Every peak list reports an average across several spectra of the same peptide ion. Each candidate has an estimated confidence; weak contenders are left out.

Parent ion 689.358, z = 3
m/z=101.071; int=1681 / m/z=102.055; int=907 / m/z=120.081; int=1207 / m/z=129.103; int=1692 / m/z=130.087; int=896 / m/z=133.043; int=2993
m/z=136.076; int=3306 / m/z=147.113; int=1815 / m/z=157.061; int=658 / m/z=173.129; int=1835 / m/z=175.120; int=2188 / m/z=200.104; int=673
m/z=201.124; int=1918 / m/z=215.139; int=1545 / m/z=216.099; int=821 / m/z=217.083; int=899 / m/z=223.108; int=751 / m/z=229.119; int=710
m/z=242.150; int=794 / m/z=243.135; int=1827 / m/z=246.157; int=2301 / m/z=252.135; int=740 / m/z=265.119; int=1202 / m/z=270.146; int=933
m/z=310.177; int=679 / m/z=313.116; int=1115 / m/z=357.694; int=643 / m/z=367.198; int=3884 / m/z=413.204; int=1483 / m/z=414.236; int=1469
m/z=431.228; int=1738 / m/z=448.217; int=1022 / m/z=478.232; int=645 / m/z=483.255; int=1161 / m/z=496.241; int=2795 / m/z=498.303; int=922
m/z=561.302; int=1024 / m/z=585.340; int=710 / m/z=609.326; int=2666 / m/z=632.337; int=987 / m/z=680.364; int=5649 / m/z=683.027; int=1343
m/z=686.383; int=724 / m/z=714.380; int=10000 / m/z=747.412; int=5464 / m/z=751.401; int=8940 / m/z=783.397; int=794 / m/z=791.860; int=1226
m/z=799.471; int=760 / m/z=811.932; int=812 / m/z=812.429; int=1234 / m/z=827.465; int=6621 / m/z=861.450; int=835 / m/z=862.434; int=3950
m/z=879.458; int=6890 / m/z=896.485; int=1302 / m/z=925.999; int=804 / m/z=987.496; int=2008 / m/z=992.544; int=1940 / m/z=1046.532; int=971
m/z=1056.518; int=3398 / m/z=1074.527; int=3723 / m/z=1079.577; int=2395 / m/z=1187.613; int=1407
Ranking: {"VRLESELC(cam)SLQAALEGYK": "very strong"}
Modifications: carbamidomethylation on C8 | Elemental formula: C89H148N24O30S | Matched intensity: 77% | Bond coverage: 14 of 17 | Species: Homo sapiens | Order not fixed by the main ion series: V1-E4
Fragment annotation:
imm(Q)	101.071
imm(E)	102.055
b2-NH3++	120.081
y1-H2O	129.103
y1-NH3	130.087
imm(C(cam))	133.043
imm(Y)	136.076
y1	147.113
SL-CO internal	173.129
QA internal	200.104
SL internal	201.124
LE-CO internal	215.139
ES internal	217.083
LQ internal	242.150
LE internal	243.135
y2	310.177
b6++	357.694
y3	367.198
b7++	414.236
y8-H2O++	431.228
y4-H2O	478.232
y4	496.241
b4	498.303
b5	585.340
y5	609.326
y6	680.364
a6	686.383
b6	714.380
y7	751.401
a7	799.471
b7	827.465
y8-H2O	861.450
y8-NH3	862.434
y8	879.458
b8	987.496
y9	992.544
a9	1046.532
b9-H2O	1056.518
b9	1074.527
y10	1079.577
b10	1187.613

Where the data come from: Organism(s): Homo sapiens. The fragments were produced by HCD.